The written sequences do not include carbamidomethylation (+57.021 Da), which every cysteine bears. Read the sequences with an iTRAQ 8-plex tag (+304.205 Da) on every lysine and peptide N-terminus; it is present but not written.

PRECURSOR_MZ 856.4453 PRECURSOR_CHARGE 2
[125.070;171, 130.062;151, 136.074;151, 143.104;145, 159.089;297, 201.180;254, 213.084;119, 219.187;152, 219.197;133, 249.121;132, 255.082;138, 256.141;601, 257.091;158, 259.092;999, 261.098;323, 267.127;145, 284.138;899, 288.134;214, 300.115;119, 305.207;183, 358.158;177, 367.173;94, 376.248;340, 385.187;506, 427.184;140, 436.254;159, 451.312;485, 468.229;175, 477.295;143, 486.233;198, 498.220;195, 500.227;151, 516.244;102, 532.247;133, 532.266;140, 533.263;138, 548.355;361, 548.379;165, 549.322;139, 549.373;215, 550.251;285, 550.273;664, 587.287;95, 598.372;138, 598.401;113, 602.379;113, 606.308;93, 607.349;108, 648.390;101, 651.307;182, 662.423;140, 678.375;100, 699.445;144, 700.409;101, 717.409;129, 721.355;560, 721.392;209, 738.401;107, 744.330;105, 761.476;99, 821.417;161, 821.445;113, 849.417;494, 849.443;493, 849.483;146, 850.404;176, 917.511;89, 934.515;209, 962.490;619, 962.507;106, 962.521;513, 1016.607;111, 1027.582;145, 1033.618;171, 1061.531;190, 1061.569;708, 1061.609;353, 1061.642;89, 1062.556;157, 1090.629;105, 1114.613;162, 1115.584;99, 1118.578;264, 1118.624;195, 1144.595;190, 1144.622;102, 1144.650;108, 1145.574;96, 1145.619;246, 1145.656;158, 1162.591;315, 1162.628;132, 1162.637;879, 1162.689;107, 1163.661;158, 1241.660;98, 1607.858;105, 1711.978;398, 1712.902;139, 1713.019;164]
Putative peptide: ATEDQLVTPWTF (99%)
Modified residues: only the fixed ones; Calculated mass: 1710.8772 Da; Precursor mass error: -0.6 ppm; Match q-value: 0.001; Protein match: Malic enzyme (Ahy_A03g014492, A0A445DXU1); Protein positions: 36-47; Species: Arachis hypogaea; Termini: one end was not made by the enzyme; Residues the ladder does not order: E3-D4, P9-F12
Annotated peaks:
b7	1061.569
y4	550.273
b4	721.355
b5	849.417
b1	376.248
W immonium	159.089
b8-NH3	1145.619
a6	934.515
y5	651.307
b2	477.295
y4-H2O	532.247
y2-H2O	249.121
b8	1162.628
b6	962.507
b8-H2O	1144.622
b9-H2O	1241.660

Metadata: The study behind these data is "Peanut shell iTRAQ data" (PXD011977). This one is from Arachis hypogaea. For digestion, trypsin was used. MS/MS acquired on TripleTOF 5600.